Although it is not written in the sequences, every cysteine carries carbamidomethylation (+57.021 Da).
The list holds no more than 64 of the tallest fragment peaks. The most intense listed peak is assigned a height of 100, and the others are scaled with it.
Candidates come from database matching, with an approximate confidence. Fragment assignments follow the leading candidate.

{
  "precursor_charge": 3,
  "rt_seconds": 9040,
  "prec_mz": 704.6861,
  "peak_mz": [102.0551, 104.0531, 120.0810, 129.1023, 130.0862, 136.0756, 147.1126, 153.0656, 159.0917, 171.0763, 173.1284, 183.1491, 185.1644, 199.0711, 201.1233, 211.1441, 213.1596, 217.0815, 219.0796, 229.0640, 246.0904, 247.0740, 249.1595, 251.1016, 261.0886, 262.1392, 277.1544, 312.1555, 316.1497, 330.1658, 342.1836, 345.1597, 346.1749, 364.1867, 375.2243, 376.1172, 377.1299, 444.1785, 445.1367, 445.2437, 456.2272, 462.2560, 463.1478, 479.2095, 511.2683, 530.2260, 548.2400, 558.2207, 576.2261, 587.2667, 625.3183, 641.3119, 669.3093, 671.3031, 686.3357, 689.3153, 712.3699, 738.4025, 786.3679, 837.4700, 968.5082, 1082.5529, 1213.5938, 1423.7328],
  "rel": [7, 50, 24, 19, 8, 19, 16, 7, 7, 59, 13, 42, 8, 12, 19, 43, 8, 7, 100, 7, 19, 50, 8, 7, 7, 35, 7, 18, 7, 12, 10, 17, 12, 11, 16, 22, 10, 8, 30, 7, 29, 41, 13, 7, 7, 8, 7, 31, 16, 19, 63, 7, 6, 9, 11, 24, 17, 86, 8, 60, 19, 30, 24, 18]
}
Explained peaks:
y1 +K 147.1126
y2 +D 262.1392
y3 +I 375.2243
y4 +S 462.2560
y5 +Y 625.3183
y6 +I 738.4025
y7 +V 837.4700
y8 +M 968.5082
y9 +N 1082.5529
y10 +M 1213.5938
y12 +PL 1423.7328
y12++ 712.3699
b2 +DM 247.0740
b3 +E 376.1172
b4 +S 463.1478
b6 +LL 689.3153
b7 +P 786.3679
y1-H2O 129.1023
y1-NH3 130.0862
b2-H2O 229.0640
b4-H2O 445.1367
b5-H2O 558.2207
b6-H2O 671.3031
a2 219.0796
internal SL-CO 173.1284
internal LP-CO 183.1491
internal VI-CO 185.1644
internal ES-H2O 199.0711
internal SL 201.1233
internal LP 211.1441
internal VI 213.1596
internal ES 217.0815
internal MN 246.0904
internal IY-CO 249.1595
internal YS 251.1016
internal ME 261.0886
internal IY 277.1544
internal ESL-H2O 312.1555
internal SID 316.1497
internal ESL 330.1658
internal PLM 342.1836
internal NMV 345.1597
internal IYS-H2O 346.1749
internal IYS 364.1867
internal MNM 377.1299
internal PLMN 456.2272
internal YSID 479.2095
internal PLMNM 587.2667
internal PLMNMV 686.3357
Imm-E 102.0551
Imm-M 104.0531
Imm-Y 136.0756
Best hit: DMESLLPLMNMVIYSIDK, 99%
Theoretical neutral mass: 2111.0353 Da
Precursor mass error: +0.6 ppm
Explained intensity: 88%
From protein: PAT complex subunit CCDC47 (Ccdc47, Q9D024)
Protein positions: 375-392
Taxon: Mus musculus
Neutral mass: 2111.036 Da
Order taken from the database: D1-M2

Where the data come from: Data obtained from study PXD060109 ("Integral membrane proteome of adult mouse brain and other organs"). The origin of the sample is Mus musculus. Sample conditions: genotype: wild type; material: lung; extract: integral membrane fraction (carbonate-extracted); time: adult. The protease used was trypsin.